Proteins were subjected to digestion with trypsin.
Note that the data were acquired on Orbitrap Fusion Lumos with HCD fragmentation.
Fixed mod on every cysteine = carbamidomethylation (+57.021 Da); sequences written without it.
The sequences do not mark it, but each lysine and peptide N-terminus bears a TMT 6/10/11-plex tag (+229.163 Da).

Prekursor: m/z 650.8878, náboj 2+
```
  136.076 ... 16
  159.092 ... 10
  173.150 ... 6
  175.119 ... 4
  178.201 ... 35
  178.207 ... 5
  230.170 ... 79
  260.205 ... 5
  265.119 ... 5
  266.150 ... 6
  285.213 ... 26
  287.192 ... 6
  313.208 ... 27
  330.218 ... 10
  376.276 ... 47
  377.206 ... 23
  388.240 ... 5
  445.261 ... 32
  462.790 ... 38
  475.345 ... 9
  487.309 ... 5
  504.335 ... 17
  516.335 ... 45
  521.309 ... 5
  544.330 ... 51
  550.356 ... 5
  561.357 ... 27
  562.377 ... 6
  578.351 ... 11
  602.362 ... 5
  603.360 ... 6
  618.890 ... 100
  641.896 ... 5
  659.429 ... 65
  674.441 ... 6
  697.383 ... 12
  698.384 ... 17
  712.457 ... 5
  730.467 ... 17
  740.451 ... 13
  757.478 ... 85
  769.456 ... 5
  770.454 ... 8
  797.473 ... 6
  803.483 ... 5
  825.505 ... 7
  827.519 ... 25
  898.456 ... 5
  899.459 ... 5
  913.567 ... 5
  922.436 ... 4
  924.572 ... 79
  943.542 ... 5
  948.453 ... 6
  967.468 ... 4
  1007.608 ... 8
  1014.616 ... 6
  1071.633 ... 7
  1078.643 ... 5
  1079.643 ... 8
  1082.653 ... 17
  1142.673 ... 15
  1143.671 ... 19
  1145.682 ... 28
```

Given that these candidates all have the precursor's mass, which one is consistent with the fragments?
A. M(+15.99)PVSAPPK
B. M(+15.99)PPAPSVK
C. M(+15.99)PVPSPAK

The answer is B, M(+15.99)PPAPSVK.

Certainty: 0.99
Ions assigned: 230.17 -> intact tag; 266.15 -> PPA internal; 330.22 -> y4 2+; 376.28 -> y1; 377.21 -> b1; 462.79 -> y7 2+; 475.35 -> y2; 562.38 -> y3; 578.35 -> b4-CH4SO; 618.89 -> p-CH4SO 2+; 659.43 -> y4; 712.46 -> y5-H2O; 730.47 -> y5; 827.52 -> y6; 924.57 -> y7
Likely also present: GTGVPVGQK (2+, m/z 650.90): 388.24 -> b2; 445.26 -> b3; 504.34 -> y2; 544.33 -> b4; 561.36 -> y3; 740.45 -> b6; 757.48 -> y5; 797.47 -> b7; 913.57 -> y7; 1014.62 -> y8